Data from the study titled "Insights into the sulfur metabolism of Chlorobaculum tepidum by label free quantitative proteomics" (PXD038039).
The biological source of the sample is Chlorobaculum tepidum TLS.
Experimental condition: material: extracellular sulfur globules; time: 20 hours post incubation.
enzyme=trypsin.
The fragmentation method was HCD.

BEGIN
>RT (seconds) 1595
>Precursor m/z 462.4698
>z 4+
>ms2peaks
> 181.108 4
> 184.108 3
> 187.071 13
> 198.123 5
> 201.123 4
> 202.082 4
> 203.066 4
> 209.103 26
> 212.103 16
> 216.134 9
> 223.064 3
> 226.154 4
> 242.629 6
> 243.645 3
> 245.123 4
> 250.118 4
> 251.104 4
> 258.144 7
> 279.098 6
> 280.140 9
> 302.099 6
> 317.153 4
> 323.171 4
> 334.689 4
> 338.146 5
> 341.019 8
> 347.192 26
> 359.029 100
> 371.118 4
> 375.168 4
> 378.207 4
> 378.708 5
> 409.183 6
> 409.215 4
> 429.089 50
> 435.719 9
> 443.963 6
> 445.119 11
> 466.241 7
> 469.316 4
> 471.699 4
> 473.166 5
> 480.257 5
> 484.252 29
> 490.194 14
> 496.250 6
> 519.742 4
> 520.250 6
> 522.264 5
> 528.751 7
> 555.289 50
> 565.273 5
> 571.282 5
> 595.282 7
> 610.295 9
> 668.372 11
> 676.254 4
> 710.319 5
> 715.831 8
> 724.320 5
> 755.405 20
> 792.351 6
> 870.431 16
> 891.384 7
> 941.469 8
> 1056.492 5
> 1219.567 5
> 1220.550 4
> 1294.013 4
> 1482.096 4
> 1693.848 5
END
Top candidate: GGSSKPNYDADSIAHAEK, 99%
Mods: none | Chemical formula: C77H119N23O30 | Precursor error: +0.4 ppm | Explained intensity: 43% | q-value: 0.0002 | Protein match: Phospho-2-dehydro-3-deoxyheptonate aldolase (aroF, Q8KDR4) | Residues: 234-251 | Protein's organism: Chlorobaculum tepidum | Precursor neutral mass: 1845.850 Da | Residues whose order the peaks leave open: G1-S3, P6-N7, A16-K18
Matched peaks:
m/z 202.082: b3
m/z 242.629: y4 2+
m/z 258.144: y2-H2O
m/z 280.140: int. AHA
m/z 302.099: int. DAD
m/z 334.689: y6 2+
m/z 338.146: int. HAE
m/z 347.192: y3
m/z 375.168: int. PNY
m/z 378.207: y7 2+
m/z 409.183: int. AHAE
m/z 435.719: y8 2+
m/z 466.241: y4-H2O
m/z 484.252: y4
m/z 490.194: int. PNYD
m/z 496.250: b6-H2O
m/z 519.742: y10-H2O 2+
m/z 520.250: y14 3+
m/z 528.751: y10 2+
m/z 555.289: y5
m/z 610.295: b7-H2O
m/z 668.372: y6
m/z 676.254: int. PNYDAD
m/z 715.831: y13 2+
m/z 755.405: y7
m/z 870.431: y8
m/z 941.469: y9
m/z 1056.492: y10
m/z 1219.567: y11